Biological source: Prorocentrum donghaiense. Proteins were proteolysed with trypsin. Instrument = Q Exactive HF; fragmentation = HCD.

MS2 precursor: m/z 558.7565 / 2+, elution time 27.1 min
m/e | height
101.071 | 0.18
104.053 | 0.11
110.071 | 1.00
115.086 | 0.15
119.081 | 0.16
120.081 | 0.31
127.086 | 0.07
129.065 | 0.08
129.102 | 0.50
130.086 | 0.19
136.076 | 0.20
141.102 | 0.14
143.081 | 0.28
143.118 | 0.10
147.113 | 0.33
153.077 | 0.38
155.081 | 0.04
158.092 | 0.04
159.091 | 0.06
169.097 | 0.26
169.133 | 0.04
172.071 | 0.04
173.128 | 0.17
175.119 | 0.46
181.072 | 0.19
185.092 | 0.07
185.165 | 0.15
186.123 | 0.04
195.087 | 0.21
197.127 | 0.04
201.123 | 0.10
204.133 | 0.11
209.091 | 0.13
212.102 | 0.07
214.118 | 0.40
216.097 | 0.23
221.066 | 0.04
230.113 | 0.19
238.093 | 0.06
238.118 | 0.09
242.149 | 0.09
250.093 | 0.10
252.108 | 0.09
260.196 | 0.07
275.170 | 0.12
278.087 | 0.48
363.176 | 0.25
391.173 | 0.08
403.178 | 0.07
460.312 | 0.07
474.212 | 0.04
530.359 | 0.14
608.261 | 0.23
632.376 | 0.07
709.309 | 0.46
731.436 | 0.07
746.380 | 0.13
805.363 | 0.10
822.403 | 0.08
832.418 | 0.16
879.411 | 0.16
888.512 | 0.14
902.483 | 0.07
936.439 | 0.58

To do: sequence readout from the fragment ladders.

Charge 2+ and m/z 558.7565 put the neutral mass of the precursor at 1115.498 Da.

y series, read from the C-terminus, beginning at water plus a proton (19.018):
y1 175.119: +156.101 = R
y? 608.261: +433.142 = a gap that this step does not resolve
y? 709.309: +101.048 = T
y? 822.403: +113.094 = L/I
y? 879.411: +57.008 = G
y? 936.439: +57.028 = G
Last y ion to whole peptide (MH+): 180.07 = H with the terminal +43.01

b ladder from the N-terminus, baseline proton = 1.007:
b1 181.072: +180.065 = H with the terminal +43.01
b2 238.093: +57.021 = G

Partial sequence: (carb)-HGGLT(433.142 Da)R. L = Leu or Ile.

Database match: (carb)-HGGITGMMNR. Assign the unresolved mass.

433.142 = GMMN (calculated 433.145)
The whole peptide comes to 1115.496 Da, against 1115.498 measured.

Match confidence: very likely
Annotated peaks: 110.071 -> H immonium, 936.439 -> y9, 709.309 -> y6, 175.119 -> y1, 153.077 -> a1, 608.261 -> y5, 181.072 -> b1, 879.411 -> y8, 104.053 -> M immonium, 805.363 -> y7-NH3, 822.403 -> y7, 403.178 -> y3-NH3, 238.093 -> b2, 158.092 -> y1-NH3